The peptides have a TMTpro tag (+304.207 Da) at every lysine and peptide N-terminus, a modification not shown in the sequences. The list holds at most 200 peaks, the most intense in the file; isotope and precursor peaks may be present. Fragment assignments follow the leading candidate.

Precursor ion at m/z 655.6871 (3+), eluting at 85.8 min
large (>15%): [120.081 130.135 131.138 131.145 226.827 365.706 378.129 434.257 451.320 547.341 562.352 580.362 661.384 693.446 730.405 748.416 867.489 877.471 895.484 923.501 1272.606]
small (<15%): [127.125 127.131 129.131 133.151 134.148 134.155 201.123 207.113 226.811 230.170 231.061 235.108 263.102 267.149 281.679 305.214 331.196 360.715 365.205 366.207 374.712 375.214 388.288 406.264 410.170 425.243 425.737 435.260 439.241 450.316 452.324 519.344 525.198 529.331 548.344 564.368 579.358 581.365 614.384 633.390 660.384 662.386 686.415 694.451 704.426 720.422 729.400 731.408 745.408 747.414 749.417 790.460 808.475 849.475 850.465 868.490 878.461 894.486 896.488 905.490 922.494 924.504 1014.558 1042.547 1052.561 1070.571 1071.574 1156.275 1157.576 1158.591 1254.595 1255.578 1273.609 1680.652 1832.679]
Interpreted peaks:
Imm-F: 120.08
tag reporter: 127.13
tag reporter: 127.13
tag reporter: 129.13
tag reporter: 130.14
tag reporter: 131.14
tag reporter: 131.15
tag reporter: 133.15
tag reporter: 134.15
tag reporter: 134.16
internal-SF-CO: 207.11
internal-DD: 231.06
internal-SF: 235.11
internal-FD: 263.10
y2-H2O(2+): 281.68
tag ion: 305.21
internal-FDD: 378.13
a1: 406.26
internal-FFD: 410.17
b1: 434.26
b1 iso1: 435.26
y1: 451.32
y1 iso1: 452.32
a2: 519.34
internal-FFDD: 525.20
b2-H2O: 529.33
b2: 547.34
b2 iso1: 548.34
y2-H2O: 562.35
y2: 580.36
y2 iso1: 581.37
a3: 633.39
b3: 661.38
b3 iso1: 662.39
y3: 693.45
y3 iso1: 694.45
a4: 720.42
b4-H2O: 730.41
b4-H2O iso1: 731.41
b4: 748.42
b4 iso1: 749.42
y4-H2O: 790.46
y4: 808.48
a5: 867.49
a5 iso1: 868.49
b5-H2O: 877.47
b5-NH3: 878.46
b5: 895.48
b5 iso1: 896.49
y5-H2O: 905.49
y5: 923.50
y5 iso1: 924.50
a6: 1014.56
b6: 1042.55
y6-H2O: 1052.56
y6: 1070.57
y6 iso1: 1071.57
b7: 1157.58
b8-H2O: 1254.60
b8-NH3: 1255.58
b8: 1272.61
b8 iso1: 1273.61
ID: EINSFFDDLEK
P(correct): 99%
Molecular formula: C77[13C]14H139N15[15N]4O28
Mass error: +0.3 ppm
Intensity explained: 86%
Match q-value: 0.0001
Source protein: Uncharacterized protein (Bd2680, Q6MJT8)
Residues: 1363-1373
Precursor neutral mass: 1964.039 Da
Residues whose order the peaks leave open: none

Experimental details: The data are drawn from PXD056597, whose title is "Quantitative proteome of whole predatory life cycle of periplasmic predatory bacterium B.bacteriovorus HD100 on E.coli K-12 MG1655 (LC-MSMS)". The sample derives from Bdellovibrio bacteriovorus HD100. Sample conditions: strain: HD100 and K-12 MG1655; material: cell pellet; genotype: wild type; medium: Ca/HEPES buffer. The proteins underwent trypsin digestion. Measurements were performed with Orbitrap Fusion Lumos as the instrument.